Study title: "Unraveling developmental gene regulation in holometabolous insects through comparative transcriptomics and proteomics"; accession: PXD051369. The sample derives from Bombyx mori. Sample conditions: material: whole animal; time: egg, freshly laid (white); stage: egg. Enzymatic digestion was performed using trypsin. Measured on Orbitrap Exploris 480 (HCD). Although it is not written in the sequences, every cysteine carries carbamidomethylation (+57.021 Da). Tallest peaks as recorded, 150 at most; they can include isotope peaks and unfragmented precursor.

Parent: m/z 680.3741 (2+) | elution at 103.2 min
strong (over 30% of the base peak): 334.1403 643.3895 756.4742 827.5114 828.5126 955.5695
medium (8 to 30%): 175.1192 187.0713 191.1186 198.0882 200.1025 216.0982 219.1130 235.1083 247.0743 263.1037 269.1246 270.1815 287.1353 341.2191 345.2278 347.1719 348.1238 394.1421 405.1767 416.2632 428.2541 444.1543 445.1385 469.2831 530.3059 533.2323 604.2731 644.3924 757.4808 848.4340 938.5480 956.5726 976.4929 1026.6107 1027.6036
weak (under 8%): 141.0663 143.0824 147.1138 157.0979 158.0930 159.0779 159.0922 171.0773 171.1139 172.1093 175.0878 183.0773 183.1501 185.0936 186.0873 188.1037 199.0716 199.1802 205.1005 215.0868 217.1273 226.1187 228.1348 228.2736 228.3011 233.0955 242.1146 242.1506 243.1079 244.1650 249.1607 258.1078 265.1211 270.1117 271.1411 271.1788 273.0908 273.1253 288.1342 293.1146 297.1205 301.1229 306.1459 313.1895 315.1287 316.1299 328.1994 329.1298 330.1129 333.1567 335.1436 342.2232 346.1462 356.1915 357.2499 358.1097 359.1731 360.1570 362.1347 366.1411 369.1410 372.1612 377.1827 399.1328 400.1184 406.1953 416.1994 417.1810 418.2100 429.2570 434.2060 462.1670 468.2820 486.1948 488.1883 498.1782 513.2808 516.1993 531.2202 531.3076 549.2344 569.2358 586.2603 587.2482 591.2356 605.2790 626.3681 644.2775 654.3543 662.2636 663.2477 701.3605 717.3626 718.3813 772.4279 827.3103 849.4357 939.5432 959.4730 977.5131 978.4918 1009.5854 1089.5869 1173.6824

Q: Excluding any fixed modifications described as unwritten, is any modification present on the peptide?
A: No, none to report.

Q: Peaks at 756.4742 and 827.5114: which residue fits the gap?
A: Between the peaks lies a gap of 71.0372, matching alanine (A), for which the residue mass is 71.0371.

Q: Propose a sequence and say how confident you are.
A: ADFAQAIINAGLR
Assignment confidence: near certain

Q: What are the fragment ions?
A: y8 = 827.5114, y7 = 756.4742, y6 = 643.3895, y9 = 955.5695, b3 = 334.1403, y8 isotope = 828.5126, y5 = 530.3059, y10 = 1026.6107, internal FA = 219.1130, internal DF = 263.1037, y9 isotope = 956.5726, internal FA-CO = 191.1186, y7 isotope = 757.4808, y1 = 175.1192, internal DF-CO = 235.1083, b4 = 405.1767, y9-NH3 = 938.5480, y6 isotope = 644.3924, internal AQ = 200.1025, b6 = 604.2731, b2 = 187.0713, y3 = 345.2278, y4 = 416.2632, b5 = 533.2323, internal FAQ = 347.1719, y10-NH3 = 1009.5854, b6-NH3 = 587.2482, y9-NH3 isotope = 939.5432, y5-NH3 = 513.2808, internal AQA = 271.1411, b3-H2O = 316.1299, a4 = 377.1827, b3 isotope = 335.1436, internal NA = 186.0873, b6-H2O = 586.2603, y5 isotope = 531.3076, a2 = 159.0779, y3-NH3 = 328.1994, y11 = 1173.6824, a3 = 306.1459, y2-NH3 = 271.1788, y1-NH3 = 158.0930, y6-NH3 = 626.3681, internal GL = 171.1139, internal QAI = 313.1895, internal FAQA = 418.2100, internal AGL = 242.1506, internal AQ-CO = 172.1093, internal IN = 228.1348, internal INAG = 356.1915, b6 isotope = 605.2790, b7 = 717.3626, internal NAG = 243.1079
Apparently also in the isolation window: VGLIQFCISPPK/2 at m/z 679.88, with y1 = 147.1138, b2 = 157.0979, y2 = 244.1650, b3 = 270.1815, y3 = 341.2191, y4 = 428.2541, y7 = 848.4340, y8 = 976.4929